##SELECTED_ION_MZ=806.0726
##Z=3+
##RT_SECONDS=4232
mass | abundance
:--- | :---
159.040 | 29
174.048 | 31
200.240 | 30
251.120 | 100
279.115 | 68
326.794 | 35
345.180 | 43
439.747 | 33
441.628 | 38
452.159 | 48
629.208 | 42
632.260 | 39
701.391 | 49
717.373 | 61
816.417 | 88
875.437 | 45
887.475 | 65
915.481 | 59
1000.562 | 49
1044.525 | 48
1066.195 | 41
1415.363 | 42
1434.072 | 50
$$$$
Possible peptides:
1. LNTIISEAC(+57.02)EGLAEVDGDLIQR [0.60]
Observed mass: 2415.196 Da
Assigned peaks:
y7	816.417
y8	915.481
y6	701.391
y9	1044.525

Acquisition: Protein cleavage by trypsin. Tandem mass spectra were obtained on Orbitrap Fusion Lumos by means of HCD fragmentation.